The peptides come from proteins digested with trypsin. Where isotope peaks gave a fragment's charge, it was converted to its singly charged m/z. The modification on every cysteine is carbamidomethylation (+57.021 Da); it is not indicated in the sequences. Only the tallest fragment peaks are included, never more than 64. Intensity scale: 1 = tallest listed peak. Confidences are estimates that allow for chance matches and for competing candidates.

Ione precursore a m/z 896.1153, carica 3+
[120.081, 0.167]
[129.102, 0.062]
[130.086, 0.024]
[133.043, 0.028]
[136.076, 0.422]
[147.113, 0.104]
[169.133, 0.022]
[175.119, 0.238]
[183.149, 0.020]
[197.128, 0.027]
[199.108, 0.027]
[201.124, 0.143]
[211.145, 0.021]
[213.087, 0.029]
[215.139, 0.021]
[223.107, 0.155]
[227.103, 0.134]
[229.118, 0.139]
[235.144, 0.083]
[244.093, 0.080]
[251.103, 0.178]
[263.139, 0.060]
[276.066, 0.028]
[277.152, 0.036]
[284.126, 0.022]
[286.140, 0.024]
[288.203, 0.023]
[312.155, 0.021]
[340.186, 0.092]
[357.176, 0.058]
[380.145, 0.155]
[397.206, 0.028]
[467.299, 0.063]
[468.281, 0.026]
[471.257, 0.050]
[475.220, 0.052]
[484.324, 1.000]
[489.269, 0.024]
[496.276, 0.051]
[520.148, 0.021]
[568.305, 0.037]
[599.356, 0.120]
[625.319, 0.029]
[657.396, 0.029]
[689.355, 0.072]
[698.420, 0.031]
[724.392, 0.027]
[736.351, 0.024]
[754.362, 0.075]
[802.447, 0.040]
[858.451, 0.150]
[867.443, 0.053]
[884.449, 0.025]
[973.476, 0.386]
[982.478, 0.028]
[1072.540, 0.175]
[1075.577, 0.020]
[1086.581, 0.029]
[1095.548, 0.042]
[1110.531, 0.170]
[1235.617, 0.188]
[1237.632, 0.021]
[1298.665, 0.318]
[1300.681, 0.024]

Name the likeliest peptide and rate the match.
VEPEIGVEELAGDIYVDCVDPVIR
Confidence: confident, 99%
Other contenders: -

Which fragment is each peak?
133.043: immonium C(cam), 136.076: immonium Y, 169.133: internal-PV-CO, 175.119: y1, 197.128: internal-PV, 199.108: internal-EP-CO, 201.124: a2, 213.087: internal-DP, 227.103: internal-EP, 229.118: b2, 235.144: internal-YV-CO, 244.093: internal-AGD, 263.139: internal-YV, 276.066: internal-DC, 286.140: internal-GVE, 288.203: y2, 312.155: internal-VDP, 340.186: internal-PEI, 357.176: internal-LAGD, 397.206: internal-PEIG, 467.299: y4-NH3, 484.324: y4, 496.276: internal-PEIGV, 568.305: b5, 599.356: y5, 625.319: b6, 698.420: y6, 724.392: b7, 858.451: y7, 973.476: y8, 982.478: b9, 1072.540: y9, 1095.548: b10, 1235.617: y10